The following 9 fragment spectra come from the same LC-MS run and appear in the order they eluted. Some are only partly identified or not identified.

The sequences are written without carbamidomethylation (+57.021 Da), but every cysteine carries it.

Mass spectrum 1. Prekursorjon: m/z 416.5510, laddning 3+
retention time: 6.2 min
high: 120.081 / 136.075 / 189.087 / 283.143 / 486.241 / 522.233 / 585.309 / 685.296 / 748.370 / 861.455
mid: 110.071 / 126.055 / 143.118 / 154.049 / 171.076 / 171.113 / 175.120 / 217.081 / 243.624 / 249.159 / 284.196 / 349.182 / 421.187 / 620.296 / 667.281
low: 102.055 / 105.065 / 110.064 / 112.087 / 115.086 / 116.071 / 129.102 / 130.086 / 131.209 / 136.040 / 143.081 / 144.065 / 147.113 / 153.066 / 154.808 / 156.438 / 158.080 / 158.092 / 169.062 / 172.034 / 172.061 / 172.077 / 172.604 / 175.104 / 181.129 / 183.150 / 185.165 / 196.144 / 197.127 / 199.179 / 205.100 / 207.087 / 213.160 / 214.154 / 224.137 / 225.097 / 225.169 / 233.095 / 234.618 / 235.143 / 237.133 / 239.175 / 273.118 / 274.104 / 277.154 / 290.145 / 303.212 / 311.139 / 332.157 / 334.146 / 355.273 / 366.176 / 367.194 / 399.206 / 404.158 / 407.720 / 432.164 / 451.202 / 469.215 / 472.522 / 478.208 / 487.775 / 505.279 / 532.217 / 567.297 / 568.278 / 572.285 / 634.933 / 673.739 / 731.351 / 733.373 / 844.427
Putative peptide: SEGLLYVHSSR
P(correct): 99%
Elemental formula: C54H86N16O18
Matched intensity: 54%
Bonds covered: 8 of 10
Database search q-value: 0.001
Measured neutral mass: 1246.631 Da
Fragment ions:
mz,ion
102.055,imm E
110.071,imm H
112.087,imm R-NH3
136.075,imm Y
143.118,internal-GL-CO
158.092,y1-NH3
171.113,internal-GL
175.120,y1
189.087,a2
207.087,internal-HS-H2O
217.081,b2
225.097,internal-HS
234.618,y4-H2O++
237.133,internal-VH
243.624,y4++
249.159,internal-LY-CO
274.104,b3
277.154,internal-LY
284.196,internal-GLL
332.157,y3-NH3
349.182,y3
366.176,y6-NH3++
469.215,y4-NH3
486.241,y4
487.775,y8++
567.297,y5-H2O
568.278,y5-NH3
585.309,y5
731.351,y6-NH3
748.370,y6
844.427,y7-NH3
861.455,y7

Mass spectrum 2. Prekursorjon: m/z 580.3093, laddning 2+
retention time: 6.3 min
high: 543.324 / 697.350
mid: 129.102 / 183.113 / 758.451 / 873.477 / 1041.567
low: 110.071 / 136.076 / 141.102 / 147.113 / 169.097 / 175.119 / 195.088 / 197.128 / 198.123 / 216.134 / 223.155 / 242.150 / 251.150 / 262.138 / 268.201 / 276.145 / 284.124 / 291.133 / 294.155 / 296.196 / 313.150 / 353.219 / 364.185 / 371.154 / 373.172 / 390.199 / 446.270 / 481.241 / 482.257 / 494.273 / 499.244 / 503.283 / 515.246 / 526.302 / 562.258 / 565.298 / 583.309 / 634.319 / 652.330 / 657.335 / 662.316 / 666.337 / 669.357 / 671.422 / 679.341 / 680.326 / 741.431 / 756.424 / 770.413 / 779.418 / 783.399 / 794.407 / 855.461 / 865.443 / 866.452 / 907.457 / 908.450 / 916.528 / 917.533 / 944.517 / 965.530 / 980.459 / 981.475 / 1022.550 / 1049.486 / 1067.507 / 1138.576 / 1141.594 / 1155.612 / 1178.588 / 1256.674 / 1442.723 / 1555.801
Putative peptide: HGVSLYIQDK
P(correct): 90%
Elemental formula: C52H82N14O16
Matched intensity: 16%
Bonds covered: 9 of 9
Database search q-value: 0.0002
Measured neutral mass: 1158.604 Da
Fragment ions:
mz,ion
110.071,imm H
129.102,y1-H2O
136.076,imm Y
147.113,y1
195.088,b2
262.138,y2
276.145,b3-H2O
294.155,b3
373.172,y3-NH3
390.199,y3
494.273,b5
503.283,y4
657.335,b6
666.337,y5
770.413,b7
779.418,y6
866.452,y7
965.530,y8
1022.550,y9

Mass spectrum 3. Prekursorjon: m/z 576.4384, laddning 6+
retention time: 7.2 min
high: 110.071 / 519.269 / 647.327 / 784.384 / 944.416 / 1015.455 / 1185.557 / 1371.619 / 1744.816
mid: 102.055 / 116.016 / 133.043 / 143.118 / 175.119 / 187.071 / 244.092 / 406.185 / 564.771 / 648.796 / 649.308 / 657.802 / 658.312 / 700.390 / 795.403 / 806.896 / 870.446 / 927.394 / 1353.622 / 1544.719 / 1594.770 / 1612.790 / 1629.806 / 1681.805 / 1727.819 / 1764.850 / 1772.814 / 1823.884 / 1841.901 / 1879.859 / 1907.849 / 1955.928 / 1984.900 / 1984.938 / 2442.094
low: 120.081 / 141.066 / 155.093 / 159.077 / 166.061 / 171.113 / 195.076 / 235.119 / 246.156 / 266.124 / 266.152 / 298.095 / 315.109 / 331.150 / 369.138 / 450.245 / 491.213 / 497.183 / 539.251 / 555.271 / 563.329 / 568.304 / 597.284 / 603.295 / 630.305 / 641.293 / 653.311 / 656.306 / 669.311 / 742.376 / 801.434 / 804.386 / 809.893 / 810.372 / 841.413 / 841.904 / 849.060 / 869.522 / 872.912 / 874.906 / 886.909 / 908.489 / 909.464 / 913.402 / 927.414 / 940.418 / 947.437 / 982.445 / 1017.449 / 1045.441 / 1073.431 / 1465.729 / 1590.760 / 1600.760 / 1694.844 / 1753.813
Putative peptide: NPHQALLHTANRPEDECVGEGLACHQLCAR
P(correct): 99%
Elemental formula: C141H225N49O47S3
Matched intensity: 57%
Bonds covered: 14 of 29
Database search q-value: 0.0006
Measured neutral mass: 3452.587 Da
Fragment ions:
mz,ion
102.055,imm E
110.071,imm H
133.043,imm C(cam)
143.118,internal-GL-CO
159.077,internal-GE-CO
171.113,internal-GL
175.119,y1
187.071,internal-GE
195.076,b2-NH3
235.119,internal-PH
244.092,internal-GEG
246.156,y2
266.124,internal-HQ
298.095,internal-CH
331.150,b3-H2O
406.185,y3
450.245,internal-HQAL
519.269,y4
564.771,y9++
630.305,y5-NH3
647.327,y5
648.796,y11-H2O++
657.802,y11++
784.384,y6
927.394,y7-NH3
944.416,y7
1015.455,y8
1185.557,y10
1353.622,y12-H2O
1371.619,y12
1544.719,y27-NH3++
1694.844,b15
1823.884,b16

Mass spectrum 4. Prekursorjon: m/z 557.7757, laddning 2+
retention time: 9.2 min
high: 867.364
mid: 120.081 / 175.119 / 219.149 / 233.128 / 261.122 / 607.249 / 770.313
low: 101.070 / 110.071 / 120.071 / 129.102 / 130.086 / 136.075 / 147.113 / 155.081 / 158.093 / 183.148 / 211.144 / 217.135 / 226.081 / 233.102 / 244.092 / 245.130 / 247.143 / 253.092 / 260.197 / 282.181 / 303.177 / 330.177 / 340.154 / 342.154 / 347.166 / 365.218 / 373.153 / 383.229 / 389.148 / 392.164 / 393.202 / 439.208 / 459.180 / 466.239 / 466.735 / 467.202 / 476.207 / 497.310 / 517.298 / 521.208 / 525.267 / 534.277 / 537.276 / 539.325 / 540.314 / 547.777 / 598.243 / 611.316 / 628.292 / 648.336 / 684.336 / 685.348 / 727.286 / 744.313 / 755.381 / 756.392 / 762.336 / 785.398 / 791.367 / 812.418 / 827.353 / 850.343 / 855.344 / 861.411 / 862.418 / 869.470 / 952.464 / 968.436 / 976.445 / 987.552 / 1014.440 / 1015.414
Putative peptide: (-17.03)-QM(+15.99)LPEEQLK
P(correct): 45%
Not ruled out: another sequence or form - 55%
Measured neutral mass: 1113.537 Da
Fragment ions:
mz,ion
101.070,imm Q
129.102,y1-H2O
130.086,y1-NH3
147.113,y1
260.197,y2
517.298,y4
598.243,b5
727.286,b6
827.353,a7
855.344,b7
968.436,b8

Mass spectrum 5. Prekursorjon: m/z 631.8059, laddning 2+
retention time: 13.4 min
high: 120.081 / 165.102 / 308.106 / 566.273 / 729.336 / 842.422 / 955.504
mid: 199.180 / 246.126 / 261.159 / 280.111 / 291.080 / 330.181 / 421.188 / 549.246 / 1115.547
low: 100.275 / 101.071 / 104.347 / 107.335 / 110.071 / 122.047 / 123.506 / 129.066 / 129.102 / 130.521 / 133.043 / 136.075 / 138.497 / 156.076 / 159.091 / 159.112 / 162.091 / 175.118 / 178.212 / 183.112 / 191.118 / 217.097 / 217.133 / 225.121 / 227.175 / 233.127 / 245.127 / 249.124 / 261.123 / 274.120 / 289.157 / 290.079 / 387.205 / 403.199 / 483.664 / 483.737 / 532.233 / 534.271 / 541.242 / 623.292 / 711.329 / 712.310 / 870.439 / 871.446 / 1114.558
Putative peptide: FCLIYPYMR
P(correct): 99%
Elemental formula: C60H87N13O13S2
Matched intensity: 72%
Bonds covered: 5 of 8
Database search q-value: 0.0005
Measured neutral mass: 1261.597 Da
Fragment ions:
mz,ion
120.081,imm F
133.043,imm C(cam)
136.075,imm Y
175.118,y1
199.180,internal-LI-CO
227.175,internal-LI
233.127,internal-YP-CO
246.126,internal-CL-CO
261.123,internal-YP
274.120,internal-CL
280.111,a2
308.106,b2
387.205,internal-CLI
421.188,b3
534.271,b4
549.246,y4-NH3
566.273,y4
623.292,precursor-NH3++
712.310,y5-NH3
729.336,y5
842.422,y6
955.504,y7

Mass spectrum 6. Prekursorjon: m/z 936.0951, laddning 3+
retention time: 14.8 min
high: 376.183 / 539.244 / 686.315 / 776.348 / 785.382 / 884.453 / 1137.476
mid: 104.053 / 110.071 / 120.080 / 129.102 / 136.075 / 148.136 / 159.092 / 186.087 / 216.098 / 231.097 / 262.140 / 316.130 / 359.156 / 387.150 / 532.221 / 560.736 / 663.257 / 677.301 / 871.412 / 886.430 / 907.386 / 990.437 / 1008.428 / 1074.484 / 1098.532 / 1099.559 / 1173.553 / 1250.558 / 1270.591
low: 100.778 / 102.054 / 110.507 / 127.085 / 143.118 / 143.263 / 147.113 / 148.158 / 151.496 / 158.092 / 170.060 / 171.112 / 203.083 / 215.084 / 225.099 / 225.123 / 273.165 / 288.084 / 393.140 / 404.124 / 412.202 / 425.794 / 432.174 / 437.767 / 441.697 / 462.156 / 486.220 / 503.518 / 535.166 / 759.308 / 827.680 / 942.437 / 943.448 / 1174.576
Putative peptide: KCQDMIMTELTNAGDDVVVFYNDK
P(correct): 99%
Elemental formula: C119H188N30O42S3
Matched intensity: 71%
Bonds covered: 16 of 23
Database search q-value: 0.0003
Measured neutral mass: 2805.263 Da
Fragment ions:
mz,ion
102.054,imm E
104.053,imm M
120.080,imm F
129.102,y1-H2O
136.075,imm Y
147.113,y1
158.092,internal-NA-CO
186.087,internal-NA
216.098,internal-TN
231.097,internal-TE
262.140,y2
288.084,internal-GDD
359.156,y3-NH3
376.183,y3
387.150,internal-GDDV
393.140,internal-YND
404.124,internal-CQD
532.221,b4
535.166,internal-CQDM
539.244,y4
560.736,b9-NH3++
663.257,b5
686.315,y5
759.308,b6-NH3
776.348,b6
785.382,y6
884.453,y7
907.386,b7
1008.428,b8
1098.532,y9
1137.476,b9
1250.558,b10
1270.591,y11

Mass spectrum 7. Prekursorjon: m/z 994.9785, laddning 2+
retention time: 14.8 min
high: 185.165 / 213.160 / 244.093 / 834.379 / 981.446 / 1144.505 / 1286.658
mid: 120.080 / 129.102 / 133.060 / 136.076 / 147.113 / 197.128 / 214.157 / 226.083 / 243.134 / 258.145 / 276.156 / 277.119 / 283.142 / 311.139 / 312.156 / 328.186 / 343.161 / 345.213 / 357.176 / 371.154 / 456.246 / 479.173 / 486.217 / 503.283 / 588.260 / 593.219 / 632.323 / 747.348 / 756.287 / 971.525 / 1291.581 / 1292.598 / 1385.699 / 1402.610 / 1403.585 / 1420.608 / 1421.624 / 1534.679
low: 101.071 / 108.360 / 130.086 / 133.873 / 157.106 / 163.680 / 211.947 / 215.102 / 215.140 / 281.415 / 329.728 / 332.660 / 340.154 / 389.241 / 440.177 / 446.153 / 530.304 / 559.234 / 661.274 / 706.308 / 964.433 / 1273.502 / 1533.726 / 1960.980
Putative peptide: LVDQIEFYFSDENLEK
P(correct): 99%
Elemental formula: C91H133N19O31
Matched intensity: 70%
Bonds covered: 14 of 15
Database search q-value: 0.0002
Measured neutral mass: 1987.942 Da
Fragment ions:
mz,ion
101.071,imm Q
120.080,imm F
129.102,y1-H2O
130.086,y1-NH3
136.076,imm Y
147.113,y1
185.165,a2
213.160,b2
215.102,internal-VD
215.140,internal-IE-CO
243.134,internal-IE
244.093,internal-DQ
258.145,y2-H2O
276.156,y2
277.119,internal-EF
283.142,internal-FY-CO
311.139,internal-FY
328.186,b3
343.161,internal-VDQ
357.176,internal-DQI
389.241,y3
446.153,internal-SDEN
456.246,b4
479.173,internal-FSDE
486.217,internal-DQIE
503.283,y4
632.323,y5
747.348,y6
834.379,y7
964.433,y8-NH3
981.446,y8
1144.505,y9
1291.581,y10
1402.610,y11-H2O
1403.585,y11-NH3
1420.608,y11
1533.726,y12

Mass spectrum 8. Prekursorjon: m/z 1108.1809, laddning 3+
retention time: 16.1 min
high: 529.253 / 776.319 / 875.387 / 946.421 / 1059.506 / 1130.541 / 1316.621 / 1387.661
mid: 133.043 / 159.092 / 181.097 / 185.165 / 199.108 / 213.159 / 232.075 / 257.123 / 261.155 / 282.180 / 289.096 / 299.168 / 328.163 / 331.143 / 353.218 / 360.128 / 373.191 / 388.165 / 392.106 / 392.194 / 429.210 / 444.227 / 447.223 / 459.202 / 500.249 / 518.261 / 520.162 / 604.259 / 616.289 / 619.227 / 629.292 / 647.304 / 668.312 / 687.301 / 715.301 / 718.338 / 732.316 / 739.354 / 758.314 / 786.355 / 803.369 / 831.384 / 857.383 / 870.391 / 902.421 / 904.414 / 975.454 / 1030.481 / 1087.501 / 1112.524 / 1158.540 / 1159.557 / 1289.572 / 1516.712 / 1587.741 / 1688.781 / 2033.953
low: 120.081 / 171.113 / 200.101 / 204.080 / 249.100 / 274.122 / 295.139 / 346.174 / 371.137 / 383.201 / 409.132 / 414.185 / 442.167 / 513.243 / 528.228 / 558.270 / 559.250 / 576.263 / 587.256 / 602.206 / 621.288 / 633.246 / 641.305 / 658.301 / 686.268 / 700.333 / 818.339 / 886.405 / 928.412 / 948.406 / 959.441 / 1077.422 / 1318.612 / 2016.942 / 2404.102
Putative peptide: VLCACQVAQGAMPTFTAEAWALAVCSHMGGK
P(correct): 99%
Elemental formula: C142H224N40O42S5
Matched intensity: 75%
Bonds covered: 25 of 30
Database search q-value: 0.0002
Measured neutral mass: 3321.521 Da
Fragment ions:
mz,ion
120.081,imm F
133.043,imm C(cam)
159.092,imm W
171.113,internal-VA
181.097,internal-PT-H2O
185.165,a2
199.108,internal-PT
200.101,internal-AQ
204.080,internal-CA-CO
213.159,b2
232.075,internal-CA
257.123,internal-AQG
261.155,y3
274.122,internal-LC
289.096,internal-CQ
328.163,internal-AQGA
331.143,internal-AVC
346.174,internal-PTF
373.191,b3
388.165,internal-CQV
392.106,internal-CAC
392.194,y4
444.227,b4
447.223,internal-PTFT
459.202,internal-ACQV
518.261,internal-PTFTA
520.162,internal-CACQ
529.253,y5
576.263,a5
604.259,b5
616.289,y6
647.304,internal-PTFTAE
732.316,b6
776.319,y7
831.384,b7
857.383,y8-H2O
875.387,y8
902.421,b8
928.412,y9-H2O
946.421,y9
1030.481,b9
1059.506,y10
1087.501,b10
1112.524,y11-H2O
1130.541,y11
1158.540,b11
1289.572,b12
1316.621,y12
1387.661,y13
1516.712,y14
1587.741,y15
1688.781,y16
2016.942,y19-NH3
2033.953,y19
2404.102,y23-NH3

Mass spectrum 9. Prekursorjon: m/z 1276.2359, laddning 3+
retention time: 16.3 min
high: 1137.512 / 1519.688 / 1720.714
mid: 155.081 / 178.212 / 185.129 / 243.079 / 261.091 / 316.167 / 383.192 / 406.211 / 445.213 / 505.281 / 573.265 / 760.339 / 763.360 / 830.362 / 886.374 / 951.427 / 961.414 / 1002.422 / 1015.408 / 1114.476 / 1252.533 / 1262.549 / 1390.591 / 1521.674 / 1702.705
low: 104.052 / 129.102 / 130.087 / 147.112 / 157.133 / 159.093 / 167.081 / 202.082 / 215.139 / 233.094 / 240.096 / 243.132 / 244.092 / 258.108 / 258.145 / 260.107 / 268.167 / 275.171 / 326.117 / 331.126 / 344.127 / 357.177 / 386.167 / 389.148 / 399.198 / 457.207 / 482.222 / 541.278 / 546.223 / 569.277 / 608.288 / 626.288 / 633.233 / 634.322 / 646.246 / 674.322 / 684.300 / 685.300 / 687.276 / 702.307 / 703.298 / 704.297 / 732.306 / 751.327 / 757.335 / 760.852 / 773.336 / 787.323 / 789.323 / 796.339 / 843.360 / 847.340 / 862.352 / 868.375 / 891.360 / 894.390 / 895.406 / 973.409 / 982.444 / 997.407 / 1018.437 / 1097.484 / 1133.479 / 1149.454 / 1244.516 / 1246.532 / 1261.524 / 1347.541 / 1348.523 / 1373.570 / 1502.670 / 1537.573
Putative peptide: LAMEQEQMGKDESNEIEMTIPGLDWGMEEVMQK
P(correct): 99%
Elemental formula: C160H256N40O58S5
Matched intensity: 67%
Bonds covered: 22 of 32
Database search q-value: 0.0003
Measured neutral mass: 3825.686 Da
Fragment ions:
mz,ion
104.052,imm M
129.102,y1-H2O
130.087,y1-NH3
147.112,y1
155.081,internal-PG
157.133,a2
159.093,imm W
185.129,b2
202.082,internal-SN
215.139,internal-TI
233.094,internal-MT
240.096,internal-EQ-H2O
243.079,internal-ME-H2O
243.132,internal-EI
244.092,internal-NE
258.108,internal-EQ
258.145,y2-NH3
260.107,internal-QM
261.091,internal-ME
268.167,internal-IPG
275.171,y2
316.167,b3
331.126,internal-ESN
357.177,internal-NEI
383.192,internal-PGLD
386.167,internal-QEQ
389.148,internal-MEQ
406.211,y3
445.213,b4
505.281,y4
573.265,b5
626.288,internal-PGLDWG
634.322,y5
674.322,a6
684.300,b6-H2O
687.276,b12-NH3++
702.307,b6
703.298,y12-NH3++
760.339,y13++
763.360,y6
787.323,b14-H2O++
796.339,b14++
830.362,b7
894.390,y7
951.427,y8
961.414,b8
973.409,b17-NH3++
1018.437,b9
1137.512,y9
1244.516,b11-NH3
1252.533,y10
1373.570,b12-NH3
1390.591,b12
1502.670,y13-NH3
1519.688,y13
1702.705,b15-H2O
1720.714,b15

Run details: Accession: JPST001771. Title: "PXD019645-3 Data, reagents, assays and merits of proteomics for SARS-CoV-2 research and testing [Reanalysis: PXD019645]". Recorded for this sample: material: cells. Proteins were cut into peptides with trypsin. The data come from Orbitrap Fusion Lumos.